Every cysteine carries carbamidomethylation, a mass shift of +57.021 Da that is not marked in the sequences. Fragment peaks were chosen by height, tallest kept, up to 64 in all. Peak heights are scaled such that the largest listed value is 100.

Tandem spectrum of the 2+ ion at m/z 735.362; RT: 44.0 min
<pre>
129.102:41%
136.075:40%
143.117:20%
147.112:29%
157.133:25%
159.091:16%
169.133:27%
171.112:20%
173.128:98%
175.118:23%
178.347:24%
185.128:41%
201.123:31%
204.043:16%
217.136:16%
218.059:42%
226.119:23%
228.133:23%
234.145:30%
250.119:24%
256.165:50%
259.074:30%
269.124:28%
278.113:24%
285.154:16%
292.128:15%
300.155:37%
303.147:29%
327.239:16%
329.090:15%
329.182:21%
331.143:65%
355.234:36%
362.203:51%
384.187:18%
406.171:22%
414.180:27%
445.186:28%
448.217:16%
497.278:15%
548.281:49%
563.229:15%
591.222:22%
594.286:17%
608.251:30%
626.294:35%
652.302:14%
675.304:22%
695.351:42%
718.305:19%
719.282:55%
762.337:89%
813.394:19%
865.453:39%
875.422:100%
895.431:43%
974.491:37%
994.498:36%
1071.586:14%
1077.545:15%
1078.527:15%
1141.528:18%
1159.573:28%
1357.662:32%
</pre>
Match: SIQM[+15.9949]EGLFWGASK (0.99)
PTMs: oxidation on M4 | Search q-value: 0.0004 | Neutral mass: 1468.709 Da | Order taken from the database: S1-I2, G6-L7, G10-A11
Annotation: 129.102 [y1-H2O]; 147.112 [y1]; 159.091 [Imm-W]; 173.128 [a2]; 201.123 [b2]; 234.145 [y2]; 300.155 [EGL internal]; 329.182 [b3]; 362.203 [y4]; 548.281 [y5]; 626.294 [y11-H2O++]; 695.351 [y6]; 865.453 [y8]; 994.498 [y9]; 1141.528 [y10]

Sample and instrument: Taxonomy: Arabidopsis thaliana. Cleavage enzyme: trypsin. The spectra come from Orbitrap Fusion Lumos, and fragmentation was by HCD.